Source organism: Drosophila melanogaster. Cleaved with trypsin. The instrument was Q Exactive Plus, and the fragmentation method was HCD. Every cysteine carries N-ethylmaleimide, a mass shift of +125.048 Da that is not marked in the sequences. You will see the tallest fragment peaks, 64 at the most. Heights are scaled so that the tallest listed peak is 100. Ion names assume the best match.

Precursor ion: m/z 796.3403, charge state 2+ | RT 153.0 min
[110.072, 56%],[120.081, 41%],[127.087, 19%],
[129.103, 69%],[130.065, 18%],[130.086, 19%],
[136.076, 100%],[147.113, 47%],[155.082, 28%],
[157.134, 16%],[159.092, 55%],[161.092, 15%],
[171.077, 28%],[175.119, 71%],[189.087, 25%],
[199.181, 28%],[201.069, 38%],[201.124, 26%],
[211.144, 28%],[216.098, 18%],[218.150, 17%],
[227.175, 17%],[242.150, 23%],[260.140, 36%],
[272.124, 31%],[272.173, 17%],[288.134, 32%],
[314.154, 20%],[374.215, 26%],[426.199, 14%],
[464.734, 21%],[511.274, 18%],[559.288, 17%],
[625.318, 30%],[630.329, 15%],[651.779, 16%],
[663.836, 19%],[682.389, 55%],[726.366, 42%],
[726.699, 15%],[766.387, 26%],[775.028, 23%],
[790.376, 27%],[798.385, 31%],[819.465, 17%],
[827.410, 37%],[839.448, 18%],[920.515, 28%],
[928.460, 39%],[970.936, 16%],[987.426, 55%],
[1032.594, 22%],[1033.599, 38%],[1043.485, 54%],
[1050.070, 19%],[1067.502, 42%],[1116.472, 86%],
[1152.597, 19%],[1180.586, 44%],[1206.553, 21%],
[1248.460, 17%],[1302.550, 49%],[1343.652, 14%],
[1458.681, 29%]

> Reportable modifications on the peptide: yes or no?
No, none.

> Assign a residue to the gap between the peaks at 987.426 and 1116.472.
Taking the difference yields 129.046, in agreement with glutamate (E), residue mass 129.043.

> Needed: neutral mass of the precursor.
1590.666 Da. Working: subtract the proton mass 1.00728 from the m/z, then multiply by 2.

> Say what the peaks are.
{"y1-H2O+": 129.103, "y1-NH3+": 130.086, "y1+": 147.113, "immonium W": 159.092, "a2+": 161.092, "b2-H2O+": 171.077, "b2+": 189.087, "y2-NH3+": 201.124, "y2+": 218.150, "b3-H2O+": 272.124, "y4+": 559.288, "y5+": 630.329, "y9++": 651.779, "y7+": 987.426, "y8+": 1116.472, "y9+": 1302.550}

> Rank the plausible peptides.
1) TSTWECEACLAK	99%